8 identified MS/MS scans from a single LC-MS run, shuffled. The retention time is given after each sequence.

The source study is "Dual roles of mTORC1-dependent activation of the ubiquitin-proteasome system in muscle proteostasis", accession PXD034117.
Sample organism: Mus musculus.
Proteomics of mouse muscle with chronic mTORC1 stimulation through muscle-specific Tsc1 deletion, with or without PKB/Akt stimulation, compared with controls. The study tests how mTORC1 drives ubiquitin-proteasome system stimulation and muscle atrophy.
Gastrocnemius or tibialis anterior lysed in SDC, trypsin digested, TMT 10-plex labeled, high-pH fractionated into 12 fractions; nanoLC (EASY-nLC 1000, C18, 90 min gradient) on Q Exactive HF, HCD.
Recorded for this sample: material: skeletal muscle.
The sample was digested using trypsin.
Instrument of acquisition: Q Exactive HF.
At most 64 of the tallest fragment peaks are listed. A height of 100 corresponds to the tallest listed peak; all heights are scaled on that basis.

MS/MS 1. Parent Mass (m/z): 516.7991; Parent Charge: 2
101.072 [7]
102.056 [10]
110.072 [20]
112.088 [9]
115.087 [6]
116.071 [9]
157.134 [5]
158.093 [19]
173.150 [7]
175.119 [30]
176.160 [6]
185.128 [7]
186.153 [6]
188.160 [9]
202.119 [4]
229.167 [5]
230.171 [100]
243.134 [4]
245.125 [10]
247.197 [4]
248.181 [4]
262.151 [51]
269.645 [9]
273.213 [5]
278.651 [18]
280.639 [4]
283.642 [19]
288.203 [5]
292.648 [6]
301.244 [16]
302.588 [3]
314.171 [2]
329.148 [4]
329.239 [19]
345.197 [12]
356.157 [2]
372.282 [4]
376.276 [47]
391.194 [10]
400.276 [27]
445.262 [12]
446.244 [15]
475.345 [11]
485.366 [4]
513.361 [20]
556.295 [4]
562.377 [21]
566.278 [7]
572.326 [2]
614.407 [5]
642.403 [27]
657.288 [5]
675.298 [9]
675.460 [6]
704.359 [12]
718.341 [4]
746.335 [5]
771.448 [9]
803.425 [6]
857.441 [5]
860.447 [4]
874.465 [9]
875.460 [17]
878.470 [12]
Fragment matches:
y1: 175.12
y2: 262.15
y3: 391.19
y6: 704.36
b1: 329.24
b2: 400.28
b3: 513.36
b4: 642.40
b5: 771.45
y1-17: 158.09
y2-17: 245.13
a1: 301.24
a2: 372.28
a3: 485.37
a4: 614.41
int(ALE): 314.17
imm(E): 102.06
imm(R-17): 112.09
cleaved tag: 230.17
Call: [TMT6plex]-VALEESR
Reliability: 99%
Recorded at 27.5 min

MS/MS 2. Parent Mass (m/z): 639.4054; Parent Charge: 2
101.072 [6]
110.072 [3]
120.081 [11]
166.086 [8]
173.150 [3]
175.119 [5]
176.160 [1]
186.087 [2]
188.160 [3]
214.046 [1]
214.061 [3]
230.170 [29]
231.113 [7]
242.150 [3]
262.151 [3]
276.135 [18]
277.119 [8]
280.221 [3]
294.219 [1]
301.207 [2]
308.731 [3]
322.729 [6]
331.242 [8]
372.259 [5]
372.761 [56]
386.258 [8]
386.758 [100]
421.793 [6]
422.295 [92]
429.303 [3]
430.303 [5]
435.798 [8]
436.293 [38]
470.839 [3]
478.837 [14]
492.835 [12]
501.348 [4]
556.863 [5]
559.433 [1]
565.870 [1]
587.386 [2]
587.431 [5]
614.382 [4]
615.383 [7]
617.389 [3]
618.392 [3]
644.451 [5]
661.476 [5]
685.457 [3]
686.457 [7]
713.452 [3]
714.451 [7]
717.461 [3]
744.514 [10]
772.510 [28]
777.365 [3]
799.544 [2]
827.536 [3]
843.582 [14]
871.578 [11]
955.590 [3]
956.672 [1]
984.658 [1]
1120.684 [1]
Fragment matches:
y1: 166.09
b1: 587.43
b2: 644.45
b3: 772.51
b4: 871.58
b4^2+: 436.29
b5: 984.66
b5^2+: 492.84
b6^2+: 556.86
y2-18: 276.14
y2-17: 277.12
a1: 559.43
a3: 744.51
a4: 843.58
a5: 956.67
imm(Q): 101.07
imm(F): 120.08
cleaved tag: 230.17
Call: [TMT6plex]-K[TMT6plex]GQVIQF
Reliability: 99%
Recorded at 49.1 min

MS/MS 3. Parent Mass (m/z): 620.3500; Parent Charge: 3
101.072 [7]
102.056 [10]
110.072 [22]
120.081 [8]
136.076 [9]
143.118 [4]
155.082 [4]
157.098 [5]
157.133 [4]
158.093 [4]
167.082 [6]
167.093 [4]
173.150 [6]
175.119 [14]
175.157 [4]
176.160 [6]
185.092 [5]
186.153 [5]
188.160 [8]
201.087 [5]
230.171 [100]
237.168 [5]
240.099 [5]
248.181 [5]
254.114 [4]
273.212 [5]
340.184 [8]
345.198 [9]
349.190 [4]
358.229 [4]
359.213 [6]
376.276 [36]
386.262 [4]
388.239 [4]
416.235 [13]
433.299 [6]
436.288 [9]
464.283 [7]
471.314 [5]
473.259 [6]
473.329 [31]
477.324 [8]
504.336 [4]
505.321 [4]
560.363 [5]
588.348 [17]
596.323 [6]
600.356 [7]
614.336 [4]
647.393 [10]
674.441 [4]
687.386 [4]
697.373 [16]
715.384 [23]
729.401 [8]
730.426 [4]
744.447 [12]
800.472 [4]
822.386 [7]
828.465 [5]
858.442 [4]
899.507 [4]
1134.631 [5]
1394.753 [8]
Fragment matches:
y1: 376.28
y2: 473.33
y2^2+: 237.17
y3: 560.36
y4: 647.39
y5: 744.45
b1: 345.20
b2: 416.24
b4: 614.34
b5: 715.38
b6: 828.47
b7: 899.51
b4-18: 596.32
b5-18: 697.37
a2: 388.24
a5: 687.39
a6: 800.47
imm(E): 102.06
cleaved tag: 230.17
Call: [TMT6plex]-DAPTTLAESPSSPK[TMT6plex]
Reliability: 90%
Recorded at 38.5 min

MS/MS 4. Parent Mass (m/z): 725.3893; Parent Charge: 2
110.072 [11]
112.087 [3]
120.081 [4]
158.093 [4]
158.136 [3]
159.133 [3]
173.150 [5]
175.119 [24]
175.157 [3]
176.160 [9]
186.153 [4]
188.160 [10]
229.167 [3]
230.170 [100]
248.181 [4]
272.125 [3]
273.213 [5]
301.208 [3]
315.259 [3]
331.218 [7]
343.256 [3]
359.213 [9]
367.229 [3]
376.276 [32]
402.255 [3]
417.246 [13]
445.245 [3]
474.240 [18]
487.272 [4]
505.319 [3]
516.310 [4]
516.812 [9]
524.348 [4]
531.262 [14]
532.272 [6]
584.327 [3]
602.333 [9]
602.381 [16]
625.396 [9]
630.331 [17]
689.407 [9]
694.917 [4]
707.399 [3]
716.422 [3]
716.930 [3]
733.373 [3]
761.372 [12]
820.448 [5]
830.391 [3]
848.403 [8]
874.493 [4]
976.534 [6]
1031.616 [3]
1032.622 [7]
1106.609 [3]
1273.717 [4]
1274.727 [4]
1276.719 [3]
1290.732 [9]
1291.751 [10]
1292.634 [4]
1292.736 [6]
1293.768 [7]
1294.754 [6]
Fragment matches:
y1: 376.28
y2: 505.32
y4: 689.41
y5: 820.45
y7: 976.53
b1: 359.21
b2: 474.24
b3: 531.26
b4: 630.33
b5: 761.37
b6: 848.40
b6-18: 830.39
a1: 331.22
a4: 602.33
a5: 733.37
int(DGV): 272.13
cleaved tag: 230.17
Call: [TMT6plex]-EDGVMSPEK[TMT6plex]
Reliability: 99%
Recorded at 33.7 min

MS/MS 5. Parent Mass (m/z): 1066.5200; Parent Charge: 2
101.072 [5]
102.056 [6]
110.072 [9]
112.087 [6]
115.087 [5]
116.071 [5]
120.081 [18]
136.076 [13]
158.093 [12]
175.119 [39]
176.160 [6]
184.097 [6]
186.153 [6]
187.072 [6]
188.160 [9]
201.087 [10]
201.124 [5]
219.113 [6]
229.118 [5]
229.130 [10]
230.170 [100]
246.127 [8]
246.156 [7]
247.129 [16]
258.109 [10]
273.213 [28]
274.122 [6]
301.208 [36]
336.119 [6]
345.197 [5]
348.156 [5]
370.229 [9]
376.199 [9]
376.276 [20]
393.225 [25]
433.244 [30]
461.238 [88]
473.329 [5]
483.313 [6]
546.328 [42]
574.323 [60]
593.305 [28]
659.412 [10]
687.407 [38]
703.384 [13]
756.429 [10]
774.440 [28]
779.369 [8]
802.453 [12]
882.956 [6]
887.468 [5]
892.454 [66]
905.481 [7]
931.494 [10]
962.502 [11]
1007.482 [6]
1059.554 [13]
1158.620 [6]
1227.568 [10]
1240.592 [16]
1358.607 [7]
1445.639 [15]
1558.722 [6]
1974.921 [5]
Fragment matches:
y1: 175.12
y2: 246.16
y3: 393.23
y5: 593.31
y7: 779.37
y8: 892.45
y9: 1007.48
y11: 1227.57
y12: 1358.61
y13: 1445.64
y14: 1558.72
b1: 301.21
b2: 461.24
b3: 574.32
b4: 687.41
b5: 774.44
b6: 905.48
b7: 962.50
b9: 1240.59
y1-17: 158.09
y2-17: 229.13
y3-17: 376.20
b5-18: 756.43
b6-18: 887.47
a1: 273.21
a2: 433.24
a3: 546.33
a4: 659.41
int(GE): 187.07
int(EA): 201.09
int(IS): 201.12
int(FA): 219.11
int(DL): 229.12
int(C[Carbamidomethyl]L-28): 246.13
int(GEA): 258.11
int(C[Carbamidomethyl]L): 274.12
int(GYD): 336.12
int(AEF): 348.16
imm(E): 102.06
imm(R-17): 112.09
imm(F): 120.08
imm(Y): 136.08
cleaved tag: 230.17
Call: [TMT6plex]-AC[Carbamidomethyl]LISMGYDLGEAEFAR
Reliability: 90%
Recorded at 84.3 min

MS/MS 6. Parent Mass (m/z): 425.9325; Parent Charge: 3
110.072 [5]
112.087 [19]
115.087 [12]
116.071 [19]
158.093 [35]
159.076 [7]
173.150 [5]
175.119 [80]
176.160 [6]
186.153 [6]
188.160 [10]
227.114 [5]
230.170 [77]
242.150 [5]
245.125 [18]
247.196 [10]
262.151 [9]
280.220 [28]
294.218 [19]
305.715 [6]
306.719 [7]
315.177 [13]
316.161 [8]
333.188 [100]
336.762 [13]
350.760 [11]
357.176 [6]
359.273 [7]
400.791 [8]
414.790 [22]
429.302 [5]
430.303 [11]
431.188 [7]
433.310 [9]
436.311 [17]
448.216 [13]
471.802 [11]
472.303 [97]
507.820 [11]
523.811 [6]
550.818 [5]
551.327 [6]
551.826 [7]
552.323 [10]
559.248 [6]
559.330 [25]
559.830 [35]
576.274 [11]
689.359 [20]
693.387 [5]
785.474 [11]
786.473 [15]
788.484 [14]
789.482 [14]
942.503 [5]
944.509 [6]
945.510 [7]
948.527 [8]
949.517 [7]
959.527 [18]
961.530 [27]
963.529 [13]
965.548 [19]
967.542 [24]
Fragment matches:
y1: 175.12
y2: 262.15
y3: 333.19
y4: 448.22
y5: 576.27
y6: 689.36
b1^2+: 294.22
b2^2+: 350.76
b3^2+: 414.79
b4^2+: 472.30
b5^2+: 507.82
y1-17: 158.09
y2-17: 245.13
y3-18: 315.18
y3-17: 316.16
y4-17: 431.19
y5-17: 559.25
int(AS): 159.08
int(LQ): 242.15
int(LQD): 357.18
imm(R-17): 112.09
cleaved tag: 230.17
Call: [TMT6plex]-K[TMT6plex]LQDASR
Reliability: 99%
Recorded at 22.5 min

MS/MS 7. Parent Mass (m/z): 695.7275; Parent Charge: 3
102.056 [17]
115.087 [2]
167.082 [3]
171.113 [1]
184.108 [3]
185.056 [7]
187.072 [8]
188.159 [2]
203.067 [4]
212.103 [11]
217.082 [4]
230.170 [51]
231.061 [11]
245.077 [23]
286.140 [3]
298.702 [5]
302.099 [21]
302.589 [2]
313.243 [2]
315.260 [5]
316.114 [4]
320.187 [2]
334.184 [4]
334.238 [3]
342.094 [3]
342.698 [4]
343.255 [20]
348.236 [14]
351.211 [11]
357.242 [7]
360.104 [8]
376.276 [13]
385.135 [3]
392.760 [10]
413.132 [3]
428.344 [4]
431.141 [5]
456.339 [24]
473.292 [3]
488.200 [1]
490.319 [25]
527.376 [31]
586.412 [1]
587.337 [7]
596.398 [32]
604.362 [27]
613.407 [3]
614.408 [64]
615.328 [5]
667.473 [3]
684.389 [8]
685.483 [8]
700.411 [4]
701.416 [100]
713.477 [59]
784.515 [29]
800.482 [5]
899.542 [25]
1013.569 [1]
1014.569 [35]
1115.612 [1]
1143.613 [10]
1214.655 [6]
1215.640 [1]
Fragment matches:
y1: 376.28
y2: 490.32
y3: 604.36
y4: 701.42
y4^2+: 351.21
y5: 800.48
b1: 343.26
b2: 456.34
b3: 527.38
b4: 614.41
b5: 713.48
b6: 784.52
b7: 899.54
b8: 1014.57
b9: 1143.61
b10: 1214.66
y2-17: 473.29
y3-17: 587.34
y4-17: 684.39
y4-17^2+: 342.70
b4-18: 596.40
a1: 315.26
a2: 428.34
a4: 586.41
a5: 685.48
a9: 1115.61
int(VA): 171.11
int(PN-28): 184.11
int(AD): 187.07
int(DD-28): 203.07
int(PN): 212.10
int(DE-28): 217.08
int(DD): 231.06
int(DE): 245.08
int(VAD): 286.14
int(ADD): 302.10
int(DEA): 316.11
int(DDE-18): 342.09
int(DDE): 360.10
int(ADDE): 431.14
imm(E): 102.06
cleaved tag: 230.17
Call: [TMT6plex]-LIASVADDEAAVPNNK[TMT6plex]
Reliability: 99%
Recorded at 58.9 min

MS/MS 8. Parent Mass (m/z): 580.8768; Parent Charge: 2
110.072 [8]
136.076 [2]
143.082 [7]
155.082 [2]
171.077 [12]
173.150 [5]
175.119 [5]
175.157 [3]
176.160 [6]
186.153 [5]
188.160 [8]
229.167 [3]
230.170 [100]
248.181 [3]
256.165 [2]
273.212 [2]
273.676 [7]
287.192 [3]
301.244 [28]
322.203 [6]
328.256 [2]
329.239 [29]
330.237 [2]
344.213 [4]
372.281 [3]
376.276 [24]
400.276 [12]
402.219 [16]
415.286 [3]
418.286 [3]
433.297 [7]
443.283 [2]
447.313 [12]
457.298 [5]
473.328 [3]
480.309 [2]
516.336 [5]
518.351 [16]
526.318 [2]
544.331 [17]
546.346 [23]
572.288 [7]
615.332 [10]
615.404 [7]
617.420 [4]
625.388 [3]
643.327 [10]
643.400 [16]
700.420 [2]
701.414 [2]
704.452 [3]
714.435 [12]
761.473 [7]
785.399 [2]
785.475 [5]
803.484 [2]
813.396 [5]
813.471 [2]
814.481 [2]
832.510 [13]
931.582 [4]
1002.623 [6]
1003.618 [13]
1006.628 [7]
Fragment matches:
y1: 376.28
y2: 447.31
y3: 518.35
y4: 617.42
y5: 704.45
y6: 761.47
y7: 832.51
b1: 329.24
b2: 400.28
b3: 457.30
b4: 544.33
b5: 643.40
b6: 714.44
b7: 785.48
y5-17^2+: 344.21
b4-18: 526.32
b5-18: 625.39
a1: 301.24
a2: 372.28
a4: 516.34
a5: 615.40
cleaved tag: 230.17
Call: [TMT6plex]-VAGSVAAK[TMT6plex]
Reliability: 99%
Recorded at 32.5 min